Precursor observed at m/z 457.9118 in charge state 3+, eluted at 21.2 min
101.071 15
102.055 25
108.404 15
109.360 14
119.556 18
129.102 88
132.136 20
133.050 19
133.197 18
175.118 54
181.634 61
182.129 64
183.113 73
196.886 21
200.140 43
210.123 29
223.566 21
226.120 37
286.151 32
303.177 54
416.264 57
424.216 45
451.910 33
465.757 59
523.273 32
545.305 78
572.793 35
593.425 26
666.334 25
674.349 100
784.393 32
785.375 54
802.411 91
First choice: QVVDKQEELQR (confidence 99%)
Formula: C57H98N18O21; Bonds covered: 9 of 10; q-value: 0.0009; Precursor neutral mass: 1370.714 Da; Order not fixed by the main ion series: Q1-V2
Matched peaks:
101.071 → a1
102.055 → imm(E)
175.118 → y1
200.140 → a2
210.123 → b2-H2O
286.151 → y2-NH3
303.177 → y2
416.264 → y3
424.216 → b4-H2O
451.910 → precursor-H2O+++
465.757 → y7++
523.273 → y8++
545.305 → y4
572.793 → y9++
674.349 → y5
784.393 → y6-H2O
785.375 → y6-NH3
802.411 → y6

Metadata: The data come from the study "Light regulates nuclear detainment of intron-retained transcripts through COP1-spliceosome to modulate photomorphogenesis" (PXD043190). The sample material stems from Arabidopsis thaliana. Experimental condition: genotype: DCS1 overexpression (YFP tag); treatment: immunoprecipitation bait DCS1 (YFP tag). enzyme=trypsin. Note that the data were acquired on Orbitrap Fusion with HCD fragmentation.